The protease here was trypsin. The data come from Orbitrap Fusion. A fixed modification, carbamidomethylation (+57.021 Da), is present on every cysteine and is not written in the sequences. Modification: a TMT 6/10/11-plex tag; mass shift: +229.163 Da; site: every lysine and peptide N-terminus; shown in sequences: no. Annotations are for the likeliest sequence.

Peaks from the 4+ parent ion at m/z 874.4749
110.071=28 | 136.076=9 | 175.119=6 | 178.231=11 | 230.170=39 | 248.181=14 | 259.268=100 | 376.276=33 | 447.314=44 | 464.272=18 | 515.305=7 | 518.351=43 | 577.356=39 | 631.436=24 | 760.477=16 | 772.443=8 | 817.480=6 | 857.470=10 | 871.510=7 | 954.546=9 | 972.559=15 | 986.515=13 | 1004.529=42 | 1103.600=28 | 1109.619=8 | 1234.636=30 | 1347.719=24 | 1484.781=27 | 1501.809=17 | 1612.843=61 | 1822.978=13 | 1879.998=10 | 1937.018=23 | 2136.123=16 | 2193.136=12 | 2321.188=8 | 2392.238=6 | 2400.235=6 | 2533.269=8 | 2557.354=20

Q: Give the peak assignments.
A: 1612.843 (b12), 447.314 (y2), 518.351 (y3), 1004.529 (b7), 577.356 (b3), 230.170 (tag ion), 376.276 (y1), 1234.636 (b9), 110.071 (imm(H)), 1103.600 (b8), 1484.781 (b11), 1347.719 (b10), 631.436 (y4), 1937.018 (b16), 464.272 (b2), 760.477 (y5), 2136.123 (b18), 1822.978 (b14), 986.515 (b7-H2O), 2193.136 (b19), 857.470 (b6-H2O), 1879.998 (b15), 136.076 (imm(Y)), 2321.188 (b20), 2392.238 (b21)

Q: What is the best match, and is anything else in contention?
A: YALPNSEVMIHQPLGGAQGQATEIEIAAK
Posterior probability: 0.99
Alternatives: none found